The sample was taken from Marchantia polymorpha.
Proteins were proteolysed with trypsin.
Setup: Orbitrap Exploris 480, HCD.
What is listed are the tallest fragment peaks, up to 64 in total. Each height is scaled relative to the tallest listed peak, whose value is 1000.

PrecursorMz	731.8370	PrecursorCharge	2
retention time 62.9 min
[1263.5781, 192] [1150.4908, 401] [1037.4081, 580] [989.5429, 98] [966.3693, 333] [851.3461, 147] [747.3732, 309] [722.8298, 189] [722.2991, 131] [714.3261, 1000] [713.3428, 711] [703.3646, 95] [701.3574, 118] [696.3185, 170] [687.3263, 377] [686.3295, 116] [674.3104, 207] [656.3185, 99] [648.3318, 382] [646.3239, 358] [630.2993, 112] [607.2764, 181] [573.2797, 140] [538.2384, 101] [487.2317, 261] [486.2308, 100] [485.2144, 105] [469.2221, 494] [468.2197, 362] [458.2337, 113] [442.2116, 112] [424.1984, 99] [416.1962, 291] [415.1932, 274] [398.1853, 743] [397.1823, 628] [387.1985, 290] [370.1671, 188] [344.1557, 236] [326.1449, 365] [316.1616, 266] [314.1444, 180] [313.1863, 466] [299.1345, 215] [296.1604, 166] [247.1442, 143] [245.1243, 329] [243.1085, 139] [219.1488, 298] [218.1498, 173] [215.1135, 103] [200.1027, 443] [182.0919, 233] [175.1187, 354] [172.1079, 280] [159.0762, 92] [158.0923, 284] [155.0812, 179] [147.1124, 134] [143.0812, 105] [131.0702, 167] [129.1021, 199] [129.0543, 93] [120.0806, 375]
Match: QALLADEDMEEAK, probability 99%
PTMs: none
Theoretical neutral mass: 1461.6657 Da
Precursor error: -4.3 ppm
Share of listed intensity explained: 26%
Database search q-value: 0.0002
Protein: dynamin GTPase (AXG93_1838s1110, A0A176WGT2)
Protein positions: 15-27
Taxon: Marchantia polymorpha
Cleavage: one end was not made by the enzyme
Assigned peaks:
[1263.5781, 192][y11] [1150.4908, 401][y10] [1037.4081, 580][y9] [989.5429, 98][unassigned] [966.3693, 333][y8] [851.3461, 147][y7] [747.3732, 309][unassigned] [722.8298, 189][precursor-H2O 2+] [722.2991, 131][y6] [714.3261, 1000][unassigned] [713.3428, 711][unassigned] [703.3646, 95][unassigned] [701.3574, 118][unassigned] [696.3185, 170][unassigned] [687.3263, 377][unassigned] [686.3295, 116][unassigned] [674.3104, 207][unassigned] [656.3185, 99][unassigned] [648.3318, 382][unassigned] [646.3239, 358][unassigned] [630.2993, 112][unassigned] [607.2764, 181][y5] [573.2797, 140][unassigned] [538.2384, 101][unassigned] [487.2317, 261][unassigned] [486.2308, 100][unassigned] [485.2144, 105][unassigned] [469.2221, 494][unassigned] [468.2197, 362][unassigned] [458.2337, 113][unassigned] [442.2116, 112][unassigned] [424.1984, 99][unassigned] [416.1962, 291][unassigned] [415.1932, 274][unassigned] [398.1853, 743][unassigned] [397.1823, 628][unassigned] [387.1985, 290][unassigned] [370.1671, 188][unassigned] [344.1557, 236][unassigned] [326.1449, 365][unassigned] [316.1616, 266][unassigned] [314.1444, 180][unassigned] [313.1863, 466][b3] [299.1345, 215][unassigned] [296.1604, 166][b3-NH3] [247.1442, 143][unassigned] [245.1243, 329][unassigned] [243.1085, 139][unassigned] [219.1488, 298][unassigned] [218.1498, 173][y2] [215.1135, 103][unassigned] [200.1027, 443][b2] [182.0919, 233][b2-H2O] [175.1187, 354][unassigned] [172.1079, 280][a2] [159.0762, 92][unassigned] [158.0923, 284][unassigned] [155.0812, 179][unassigned] [147.1124, 134][y1] [143.0812, 105][unassigned] [131.0702, 167][unassigned] [129.1021, 199][y1-H2O] [129.0543, 93][unassigned] [120.0806, 375][unassigned]